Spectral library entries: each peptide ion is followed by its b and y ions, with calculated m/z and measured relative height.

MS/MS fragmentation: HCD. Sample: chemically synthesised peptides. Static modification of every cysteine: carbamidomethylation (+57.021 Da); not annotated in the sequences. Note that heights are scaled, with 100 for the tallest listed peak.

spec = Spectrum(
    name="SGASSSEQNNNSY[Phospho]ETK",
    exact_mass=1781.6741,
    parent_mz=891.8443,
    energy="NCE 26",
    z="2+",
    data=[(145.061,6,"b2"),(147.113,17,"y1"),(216.098,22,"b3"),(248.160,42,"y2"),(303.130,26,"b4"),(377.203,29,"y3"),(390.162,17,"b5"),(477.194,8,"b6"),(589.230,7,"y9++"),(606.237,22,"b7"),(620.233,28,"y4"),(653.751,3,"y10++"),(697.267,12,"y11++"),(707.265,40,"y5"),(734.295,29,"b8"),(740.783,33,"y12++"),(784.299,71,"y13++"),(819.818,32,"y14++"),(821.308,38,"y6"),(848.338,26,"b9"),(935.351,58,"y7"),(962.381,9,"b10"),(1049.394,100,"y8"),(1076.424,15,"b11"),(1163.456,7,"b12"),(1177.452,25,"y9"),(1306.495,39,"y10"),(1393.527,59,"y11"),(1406.486,7,"b13"),(1480.559,31,"y12"),(1535.528,11,"b14"),(1567.591,3,"y13")]
)

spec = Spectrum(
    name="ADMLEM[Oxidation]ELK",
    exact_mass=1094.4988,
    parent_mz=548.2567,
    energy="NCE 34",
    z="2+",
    data=[(147.113,25,"y1"),(187.071,45,"b2"),(260.197,30,"y2"),(318.112,31,"b3"),(389.239,14,"y3"),(389.704,5,"y6++"),(455.225,11,"y7++"),(536.275,35,"y4"),(665.317,100,"y5"),(778.401,91,"y6"),(909.442,32,"y7"),(1024.469,9,"y8")]
)

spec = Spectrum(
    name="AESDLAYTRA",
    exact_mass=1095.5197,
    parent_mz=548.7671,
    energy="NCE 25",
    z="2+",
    data=[(201.087,55,"b2"),(246.156,4,"y2"),(288.119,9,"b3"),(347.204,13,"y3"),(347.698,2,"y6++"),(403.146,16,"b4"),(448.727,2,"y8++"),(504.243,5,"b9++"),(510.267,51,"y4"),(513.249,2,"y9++"),(516.230,14,"b5"),(581.304,73,"y5"),(587.267,10,"b6"),(694.388,25,"y6"),(750.330,1,"b7"),(809.415,19,"y7"),(896.447,100,"y8"),(1007.479,2,"b9"),(1025.490,1,"y9")]
)